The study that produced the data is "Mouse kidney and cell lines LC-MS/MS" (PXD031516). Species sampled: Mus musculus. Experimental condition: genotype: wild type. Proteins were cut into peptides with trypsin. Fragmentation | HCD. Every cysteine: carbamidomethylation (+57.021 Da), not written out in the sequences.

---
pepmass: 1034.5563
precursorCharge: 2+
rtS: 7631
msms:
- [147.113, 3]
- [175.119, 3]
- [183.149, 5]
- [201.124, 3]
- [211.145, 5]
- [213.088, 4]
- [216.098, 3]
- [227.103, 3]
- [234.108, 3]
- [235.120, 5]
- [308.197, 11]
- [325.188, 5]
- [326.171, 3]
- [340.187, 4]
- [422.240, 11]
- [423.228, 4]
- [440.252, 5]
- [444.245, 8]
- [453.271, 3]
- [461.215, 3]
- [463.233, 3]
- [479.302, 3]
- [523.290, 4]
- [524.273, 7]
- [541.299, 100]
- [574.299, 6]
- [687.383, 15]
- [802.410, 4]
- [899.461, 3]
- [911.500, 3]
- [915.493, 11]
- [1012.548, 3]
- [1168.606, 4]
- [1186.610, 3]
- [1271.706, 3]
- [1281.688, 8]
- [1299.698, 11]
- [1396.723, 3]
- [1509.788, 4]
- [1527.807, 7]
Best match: LDPHPELLPDLSSLPPINT
Estimated confidence: high
Cleavages seen: 8 of 18
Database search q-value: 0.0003
From protein: Histone-lysine N-methyltransferase EHMT2 (Ehmt2, Q9Z148)
Protein's organism: Mus musculus
Residues whose order the peaks leave open: L1-P3, P5-L7, D10-L14, P16-I17, N18-T19
Interpreted peaks: internal-LP-CO 183.15, a2 201.12, internal-LP 211.15, internal-DP 213.09, y2-H2O 216.10, internal-PE 227.10, y2 234.11, internal-PH 235.12, internal-LPP 308.20, internal-PIN 325.19, b3 326.17, internal-PEL 340.19, internal-PPIN 422.24, y4 444.25, internal-PELL 453.27, internal-PHPE 461.22, b4 463.23, y5-H2O 523.29, y5-NH3 524.27, y5 541.30, internal-PHPEL 574.30, internal-PHPELL 687.38, b7 802.41, y17-H2O++ 911.50, b8 915.49, b9 1012.55, b13-H2O 1396.72, b14-H2O 1509.79, b14 1527.81